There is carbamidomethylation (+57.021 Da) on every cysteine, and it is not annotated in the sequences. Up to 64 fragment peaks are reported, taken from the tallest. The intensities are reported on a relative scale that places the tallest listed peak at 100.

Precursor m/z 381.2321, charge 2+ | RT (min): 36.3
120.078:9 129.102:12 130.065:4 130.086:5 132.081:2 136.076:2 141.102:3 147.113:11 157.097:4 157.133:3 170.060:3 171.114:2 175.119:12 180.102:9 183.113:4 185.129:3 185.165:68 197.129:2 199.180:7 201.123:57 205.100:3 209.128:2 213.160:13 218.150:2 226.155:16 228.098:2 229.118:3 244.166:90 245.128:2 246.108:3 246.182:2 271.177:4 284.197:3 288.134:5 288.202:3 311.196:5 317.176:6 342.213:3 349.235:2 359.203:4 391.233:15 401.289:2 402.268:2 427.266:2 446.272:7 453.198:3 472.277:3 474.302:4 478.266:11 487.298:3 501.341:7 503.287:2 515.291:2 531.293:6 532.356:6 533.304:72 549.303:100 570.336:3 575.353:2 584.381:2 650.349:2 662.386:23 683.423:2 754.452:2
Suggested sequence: VIASFPK
Posterior probability: 0.99
Modifications: none | Molecular formula: C37H60N8O9 | Calculated monoisotopic mass: 760.4483 Da | From protein: Ras-related protein Rab-36 (RAB36, O95755) | Observed mass: 760.450 Da
Peak identities: 129.102 is y_1-H2O, 130.086 is y_1-NH3, 147.113 is y_1, 157.133 is IA-CO internal, 185.129 is IA internal, 185.165 is a_2, 213.160 is b_2, 226.155 is y_2-H2O, 244.166 is y_2, 245.128 is FP internal, 284.197 is b_3, 391.233 is y_3, 478.266 is y_4, 531.293 is y_5-H2O, 549.303 is y_5, 662.386 is y_6

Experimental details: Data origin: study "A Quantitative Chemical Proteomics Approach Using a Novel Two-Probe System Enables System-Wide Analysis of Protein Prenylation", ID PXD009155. Species in the dataset: Homo sapiens and Mus musculus. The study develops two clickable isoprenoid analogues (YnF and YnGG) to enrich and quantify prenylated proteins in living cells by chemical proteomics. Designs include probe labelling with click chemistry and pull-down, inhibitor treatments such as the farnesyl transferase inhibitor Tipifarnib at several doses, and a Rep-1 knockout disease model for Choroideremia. Digestion of the proteins employed trypsin. The experiment used Q Exactive as its mass spectrometer.